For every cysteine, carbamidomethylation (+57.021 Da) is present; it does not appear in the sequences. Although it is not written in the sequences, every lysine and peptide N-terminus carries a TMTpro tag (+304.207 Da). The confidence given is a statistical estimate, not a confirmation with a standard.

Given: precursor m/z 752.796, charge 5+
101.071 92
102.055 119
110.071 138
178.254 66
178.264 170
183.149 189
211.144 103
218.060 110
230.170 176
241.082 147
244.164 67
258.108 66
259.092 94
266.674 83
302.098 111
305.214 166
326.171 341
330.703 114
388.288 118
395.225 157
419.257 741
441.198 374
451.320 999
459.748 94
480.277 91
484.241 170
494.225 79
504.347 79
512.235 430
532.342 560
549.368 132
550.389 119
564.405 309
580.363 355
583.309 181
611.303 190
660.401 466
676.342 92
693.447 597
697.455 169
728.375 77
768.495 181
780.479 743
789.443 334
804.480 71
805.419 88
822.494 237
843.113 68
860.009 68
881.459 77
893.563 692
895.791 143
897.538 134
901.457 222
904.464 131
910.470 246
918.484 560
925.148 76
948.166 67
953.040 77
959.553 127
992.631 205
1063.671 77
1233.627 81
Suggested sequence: NLQEEISDLTEQLGEGGKNVHELEK with a calcium ion in place of two protons (+37.947 Da) (unlocalised) (90%)
Species: Mus musculus; Observed mass: 3758.944 Da
Peak labels: {"451.320": "y1", "419.257": "b1", "693.447": "y3", "532.342": "b2", "918.484": "b5", "660.401": "b3", "580.363": "y2", "789.443": "b4", "910.470": "y19+++", "822.494": "y4", "901.457": "b5-NH3", "305.214": "intact tag", "241.082": "int(EE-H2O)", "110.071": "imm(H)", "959.553": "y5", "102.055": "imm(E)", "259.092": "int(EE)", "101.071": "imm(Q)", "480.277": "y5++", "805.419": "y16+++", "1233.627": "b8", "504.347": "a2", "953.040": "y12++", "881.459": "y18+++", "804.480": "y4-H2O", "860.009": "y10++", "843.113": "y17+++", "948.166": "y20+++", "258.108": "int(QE)"}

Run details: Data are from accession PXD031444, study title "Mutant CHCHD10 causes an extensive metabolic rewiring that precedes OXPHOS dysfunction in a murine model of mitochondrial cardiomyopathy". Taxon: Mus musculus. Recorded for this sample: material: heart. The enzyme used for digestion was trypsin. The fragmentation method was HCD, and the measurements were made on Orbitrap Fusion Lumos.